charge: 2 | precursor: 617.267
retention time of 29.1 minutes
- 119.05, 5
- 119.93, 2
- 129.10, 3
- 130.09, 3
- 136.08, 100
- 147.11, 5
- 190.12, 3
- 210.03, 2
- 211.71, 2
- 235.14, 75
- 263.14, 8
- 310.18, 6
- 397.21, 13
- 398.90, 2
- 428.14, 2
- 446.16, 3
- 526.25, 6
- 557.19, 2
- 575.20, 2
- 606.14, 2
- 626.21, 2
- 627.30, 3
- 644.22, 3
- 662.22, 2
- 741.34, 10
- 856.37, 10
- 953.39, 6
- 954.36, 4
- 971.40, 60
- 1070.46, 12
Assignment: YVDDNTESYK
How sure: 0.99
Modified residues: none | Elemental formula: C53H76N12O22 | Theoretical neutral mass: 1232.5197 Da | Bond coverage: 9 of 9
Ion assignments: Imm-Y (136.08); a2 (235.14); y8 (971.40); y3 (397.21); y9 (1070.46); y7 (856.37); y6 (741.34); b2 (263.14); y8-H2O (953.39); y2 (310.18); y4 (526.25); y1 (147.11); y8-NH3 (954.36); y1-H2O (129.10); int(DDNT) (446.16); y5 (627.30); y1-NH3 (130.09)

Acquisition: The protease used was trypsin. Spectra were acquired by HCD fragmentation; the instrument was Q Exactive.